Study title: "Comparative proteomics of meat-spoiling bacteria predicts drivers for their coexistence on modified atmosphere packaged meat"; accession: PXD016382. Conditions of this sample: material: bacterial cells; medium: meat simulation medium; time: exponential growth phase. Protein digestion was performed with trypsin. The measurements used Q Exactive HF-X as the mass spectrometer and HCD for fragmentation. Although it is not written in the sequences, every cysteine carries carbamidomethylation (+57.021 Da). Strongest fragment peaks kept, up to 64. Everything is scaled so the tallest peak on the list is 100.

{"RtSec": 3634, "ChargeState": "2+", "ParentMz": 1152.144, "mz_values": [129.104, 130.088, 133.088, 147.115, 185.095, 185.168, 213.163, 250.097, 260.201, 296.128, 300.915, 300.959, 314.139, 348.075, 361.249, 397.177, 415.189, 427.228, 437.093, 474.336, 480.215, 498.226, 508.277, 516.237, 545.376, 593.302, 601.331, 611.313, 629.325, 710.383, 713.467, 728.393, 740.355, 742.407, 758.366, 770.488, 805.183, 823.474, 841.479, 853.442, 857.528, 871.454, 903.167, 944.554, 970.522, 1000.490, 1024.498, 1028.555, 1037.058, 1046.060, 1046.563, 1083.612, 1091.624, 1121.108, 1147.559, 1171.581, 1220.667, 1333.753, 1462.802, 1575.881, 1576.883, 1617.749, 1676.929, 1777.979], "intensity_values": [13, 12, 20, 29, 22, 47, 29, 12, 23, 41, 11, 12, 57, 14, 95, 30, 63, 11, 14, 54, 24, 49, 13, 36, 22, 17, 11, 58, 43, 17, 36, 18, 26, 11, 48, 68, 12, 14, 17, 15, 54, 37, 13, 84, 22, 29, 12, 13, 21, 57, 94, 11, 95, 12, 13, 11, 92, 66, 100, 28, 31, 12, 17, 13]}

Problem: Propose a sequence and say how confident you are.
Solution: IVPSETTIELEFSSGPAAITLK
Match probability: 0.99
Competing matches: -

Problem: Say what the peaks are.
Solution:
y1-H2O+ 129.104
y1-NH3+ 130.088
y1+ 147.115
int. PS 185.095
a2+ 185.168
b2+ 213.163
y2+ 260.201
int. PSE-H2O 296.128
int. PSE 314.139
y3+ 361.249
int. PSET 415.189
y4+ 474.336
int. PSETT 516.237
y5+ 545.376
int. PSETTI 629.325
b7-H2O+ 710.383
y7+ 713.467
b7+ 728.393
y8+ 770.488
b8-H2O+ 823.474
b8+ 841.479
y9+ 857.528
y10+ 944.554
b9+ 970.522
y20-H2O++ 1037.058
y20++ 1046.060
y20++ 13C 1046.563
b10+ 1083.612
y11+ 1091.624
y12+ 1220.667
y13+ 1333.753
y14+ 1462.802
y15+ 1575.881
y15+ 13C 1576.883
y16+ 1676.929
y17+ 1777.979

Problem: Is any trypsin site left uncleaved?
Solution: It has none.